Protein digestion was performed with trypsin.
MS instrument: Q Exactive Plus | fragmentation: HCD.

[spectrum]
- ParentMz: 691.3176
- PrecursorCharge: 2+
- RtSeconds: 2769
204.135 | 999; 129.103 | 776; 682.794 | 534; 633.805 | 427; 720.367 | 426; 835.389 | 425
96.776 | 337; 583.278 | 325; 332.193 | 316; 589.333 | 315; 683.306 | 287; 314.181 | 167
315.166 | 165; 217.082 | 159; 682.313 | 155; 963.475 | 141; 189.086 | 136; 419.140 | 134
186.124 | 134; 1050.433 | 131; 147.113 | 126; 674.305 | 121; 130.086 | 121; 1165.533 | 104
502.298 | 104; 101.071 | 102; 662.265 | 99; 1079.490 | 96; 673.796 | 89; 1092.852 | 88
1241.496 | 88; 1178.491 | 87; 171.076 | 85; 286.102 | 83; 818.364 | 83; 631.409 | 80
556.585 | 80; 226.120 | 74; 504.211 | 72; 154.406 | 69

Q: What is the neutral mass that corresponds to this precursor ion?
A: From (m/z − 1.00728) × 2 we get 1380.621 Da.

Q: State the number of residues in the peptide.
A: 13 residues in total.

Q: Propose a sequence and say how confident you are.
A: N(deam)TSDKDMSGLQGK
Certainty: 99%

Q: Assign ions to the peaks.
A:
m/z 147.11: y1
m/z 204.14: y2
m/z 332.19: y3
m/z 502.30: y5
m/z 589.33: y6
m/z 720.37: y7
m/z 835.39: y8
m/z 963.48: y9
m/z 1165.53: y11
m/z 583.28: y11++
m/z 633.81: y12++
m/z 217.08: b2
m/z 419.14: b4
m/z 662.27: b6
m/z 1050.43: b10
m/z 1178.49: b11
m/z 129.10: y1-H2O
m/z 130.09: y1-NH3
m/z 186.12: y2-H2O
m/z 314.18: y3-H2O
m/z 315.17: y3-NH3
m/z 818.36: y8-NH3
m/z 286.10: b3-H2O
m/z 189.09: a2
m/z 682.31: parent-H2O++
m/z 682.79: parent-NH3++
m/z 101.07: Imm-Q

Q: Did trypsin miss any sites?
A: Total missed: 1 (after K5).

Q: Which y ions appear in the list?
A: y1, y2, y3, y5, y6, y7, y8, y9, y11 and y12.